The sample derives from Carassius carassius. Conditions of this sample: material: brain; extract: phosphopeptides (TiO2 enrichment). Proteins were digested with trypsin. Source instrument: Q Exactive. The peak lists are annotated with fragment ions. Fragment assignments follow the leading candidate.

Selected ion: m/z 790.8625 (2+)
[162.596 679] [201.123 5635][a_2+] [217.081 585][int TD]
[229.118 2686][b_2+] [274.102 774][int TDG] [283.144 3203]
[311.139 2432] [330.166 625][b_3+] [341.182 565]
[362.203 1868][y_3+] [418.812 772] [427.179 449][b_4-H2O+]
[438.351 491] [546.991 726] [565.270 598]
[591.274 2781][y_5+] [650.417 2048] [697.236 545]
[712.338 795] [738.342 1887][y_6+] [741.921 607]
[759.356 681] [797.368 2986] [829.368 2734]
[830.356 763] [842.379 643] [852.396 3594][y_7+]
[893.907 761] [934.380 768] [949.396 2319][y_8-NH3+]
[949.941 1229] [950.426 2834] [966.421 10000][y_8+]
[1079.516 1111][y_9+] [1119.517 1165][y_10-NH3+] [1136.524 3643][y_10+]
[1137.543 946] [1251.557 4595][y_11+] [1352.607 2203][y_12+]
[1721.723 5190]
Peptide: DLTDGLNNFNDSQK
ID confidence: 0.99
Chemical formula: C65H101N19O27
Precursor mass error: -0.6 ppm
Intensity explained: 58%
Cleavages seen: 9 of 13
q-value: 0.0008
Protein: Nesprin-1 isoform X1 (syne1b, A0A6P6R9D1)
Residues: 2216-2229
Peptide ends: one end was not made by the enzyme
Order not shown by the fragments: D1-L2, N10-D11, S12-K14